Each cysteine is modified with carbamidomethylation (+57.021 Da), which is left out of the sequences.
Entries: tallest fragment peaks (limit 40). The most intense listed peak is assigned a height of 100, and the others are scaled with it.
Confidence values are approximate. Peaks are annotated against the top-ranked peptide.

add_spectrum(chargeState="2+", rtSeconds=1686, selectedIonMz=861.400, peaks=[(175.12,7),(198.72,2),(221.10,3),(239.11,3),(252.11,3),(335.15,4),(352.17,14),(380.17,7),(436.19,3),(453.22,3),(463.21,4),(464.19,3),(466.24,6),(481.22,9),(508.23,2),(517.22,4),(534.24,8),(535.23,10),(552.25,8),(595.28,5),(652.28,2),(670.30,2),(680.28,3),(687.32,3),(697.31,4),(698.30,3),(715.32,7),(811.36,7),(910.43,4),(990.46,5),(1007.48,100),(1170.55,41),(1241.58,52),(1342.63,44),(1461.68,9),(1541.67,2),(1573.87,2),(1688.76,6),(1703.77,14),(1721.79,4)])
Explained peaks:
175.12,y1
466.24,y3
595.28,y4
811.36,y6
910.43,y7
1007.48,y8
1170.55,y9
1241.58,y10
1342.63,y11
380.17,b4
481.22,b5
552.25,b6
715.32,b7
990.46,y8-NH3
1461.68,y12-H2O
463.21,b5-H2O
464.19,b5-NH3
534.24,b6-H2O
535.23,b6-NH3
697.31,b7-H2O
698.30,b7-NH3
352.17,a4
453.22,a5
687.32,a7
1721.79,parent
221.10,internal HT-H2O
239.11,internal HT
252.11,internal NH
Likeliest peptide: GANHTAYPVSEEYQR
Confidence in the match: high, 99%
Mods: none
Elemental formula: C74H108N22O26
Theoretical neutral mass: 1720.7805 Da
Cleavages seen: 9 of 14
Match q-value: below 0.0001
Protein: Flagellar protein FliL (fliL, Q56333)
Protein positions: 61-75
Neutral mass: 1720.785 Da
Order taken from the database: G1-H4, S10-E11, Y13-Q14

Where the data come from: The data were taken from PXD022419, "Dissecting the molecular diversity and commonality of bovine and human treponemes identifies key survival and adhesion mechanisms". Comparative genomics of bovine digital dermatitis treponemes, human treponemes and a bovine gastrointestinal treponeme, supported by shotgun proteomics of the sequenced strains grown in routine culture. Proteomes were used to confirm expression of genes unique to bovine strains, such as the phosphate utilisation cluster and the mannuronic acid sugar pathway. Conditions of this sample: organism: Treponema phagedenis; material: cell pellet. The protease here was trypsin. Which instrument? Q Exactive.